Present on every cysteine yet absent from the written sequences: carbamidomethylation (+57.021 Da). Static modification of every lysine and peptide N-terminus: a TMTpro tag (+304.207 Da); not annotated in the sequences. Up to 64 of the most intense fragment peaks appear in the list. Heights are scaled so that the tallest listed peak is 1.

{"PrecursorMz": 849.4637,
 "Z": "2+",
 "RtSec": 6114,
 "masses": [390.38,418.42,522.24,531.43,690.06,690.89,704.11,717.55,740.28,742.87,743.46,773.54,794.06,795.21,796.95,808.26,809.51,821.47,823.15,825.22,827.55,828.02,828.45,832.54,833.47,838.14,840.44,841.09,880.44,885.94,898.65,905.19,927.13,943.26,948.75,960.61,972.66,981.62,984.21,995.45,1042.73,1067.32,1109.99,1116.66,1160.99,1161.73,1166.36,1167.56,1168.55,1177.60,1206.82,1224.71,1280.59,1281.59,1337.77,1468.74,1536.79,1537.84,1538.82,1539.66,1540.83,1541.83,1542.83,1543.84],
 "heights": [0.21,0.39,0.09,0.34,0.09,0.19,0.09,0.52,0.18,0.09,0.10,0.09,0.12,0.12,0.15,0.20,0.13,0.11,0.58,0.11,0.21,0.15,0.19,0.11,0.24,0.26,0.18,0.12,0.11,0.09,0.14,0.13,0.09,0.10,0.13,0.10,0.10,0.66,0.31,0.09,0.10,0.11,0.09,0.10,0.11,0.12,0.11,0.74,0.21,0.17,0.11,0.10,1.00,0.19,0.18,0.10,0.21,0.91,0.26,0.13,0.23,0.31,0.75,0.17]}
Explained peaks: 390.38 (a1); 418.42 (b1); 531.43 (b2); 717.55 (b4); 840.44 (p-H2O²⁺); 960.61 (b6); 981.62 (y7); 1167.56 (y9); 1168.55 (y9 13C); 1206.82 (b8-H2O); 1224.71 (b8); 1280.59 (y10); 1281.59 (y10 13C); 1337.77 (b9)
Putative peptide: ILGEENTYLWR
Confidence in the match: very strong
Molecular formula: C72[13C]7H121N17[15N]2O22 | Calculated monoisotopic mass: 1696.9109 Da | From protein: Solute carrier family 25 member 3 (Slc25a3, Q8VEM8) | Peptide ends: one end was not made by the enzyme | Residues the ladder does not order: G3-E4, E5-N6, T7-Y8, W10-R11

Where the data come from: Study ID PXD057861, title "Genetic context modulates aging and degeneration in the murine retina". Sample organism: Mus musculus. Recorded for this sample: material: retina; mixed conditions: nine mouse strains at 4, 12 and 18 months, both sexes, plus pooled carrier channel. Enzyme used for proteolysis: trypsin. Spectra from Orbitrap Eclipse, fragmentation method CID. Fragment tolerance: 0.5 m/z.